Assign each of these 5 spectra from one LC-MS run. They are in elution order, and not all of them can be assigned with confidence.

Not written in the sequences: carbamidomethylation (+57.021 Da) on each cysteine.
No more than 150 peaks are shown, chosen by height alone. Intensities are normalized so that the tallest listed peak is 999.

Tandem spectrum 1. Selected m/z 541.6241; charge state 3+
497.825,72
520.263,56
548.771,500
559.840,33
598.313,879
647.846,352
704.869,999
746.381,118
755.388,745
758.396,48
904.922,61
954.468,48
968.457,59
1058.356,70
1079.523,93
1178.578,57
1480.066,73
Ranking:
- ITNVVGTYEDLRSR	0.90
Bonds covered: 6 of 13 | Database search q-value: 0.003
Fragment ions: 520.263 -> y8++ | 548.771 -> y9++ | 598.313 -> y10++ | 647.846 -> y11++ | 704.869 -> y12++ | 755.388 -> y13++ | 758.396 -> y6-NH3 | 1079.523 -> y9-NH3 | 1178.578 -> y10-NH3 | 746.381 -> y13-H2O++

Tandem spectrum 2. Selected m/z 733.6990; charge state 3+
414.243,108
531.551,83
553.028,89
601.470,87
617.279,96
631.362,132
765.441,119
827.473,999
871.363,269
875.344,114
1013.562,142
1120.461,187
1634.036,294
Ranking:
- MACQIQAS[Phospho]RVFPVLEIEK	0.60
- something unlisted	0.40
Fragment ions: 631.362 -> y5 | 827.473 -> y7 | 414.243 -> y7++

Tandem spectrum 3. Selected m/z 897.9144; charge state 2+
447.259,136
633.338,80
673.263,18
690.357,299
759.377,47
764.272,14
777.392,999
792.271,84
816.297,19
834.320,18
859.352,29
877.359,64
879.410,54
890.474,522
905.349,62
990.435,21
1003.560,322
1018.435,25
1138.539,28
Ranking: no reliable match

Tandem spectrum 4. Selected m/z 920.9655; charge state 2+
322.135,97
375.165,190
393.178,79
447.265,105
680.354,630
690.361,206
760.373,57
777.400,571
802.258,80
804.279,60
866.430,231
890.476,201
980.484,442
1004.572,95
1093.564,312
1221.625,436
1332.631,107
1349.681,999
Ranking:
- AYSAVQQINWPGGFFR	0.99
Bonds covered: 7 of 15 | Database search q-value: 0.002
Fragment ions: 680.354 -> y6 | 866.430 -> y7 | 980.484 -> y8 | 1093.564 -> y9 | 1221.625 -> y10 | 1349.681 -> y11 | 393.178 -> b4 | 375.165 -> b4-H2O

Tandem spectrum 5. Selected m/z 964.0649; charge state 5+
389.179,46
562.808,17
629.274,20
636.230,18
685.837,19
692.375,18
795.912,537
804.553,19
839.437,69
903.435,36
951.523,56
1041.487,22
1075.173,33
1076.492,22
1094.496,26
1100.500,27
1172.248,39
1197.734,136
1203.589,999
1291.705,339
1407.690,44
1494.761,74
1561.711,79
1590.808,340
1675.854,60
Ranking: unidentified

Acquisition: The specimen is from Arabidopsis thaliana. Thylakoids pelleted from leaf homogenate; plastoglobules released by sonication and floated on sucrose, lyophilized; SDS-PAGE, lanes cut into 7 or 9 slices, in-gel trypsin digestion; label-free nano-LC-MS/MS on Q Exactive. Recorded for this sample: strain: Col-0; time: 2.5 weeks growth; medium: soil, 16 hour photoperiod. Digestion protease: trypsin. Spectra were acquired on Q Exactive.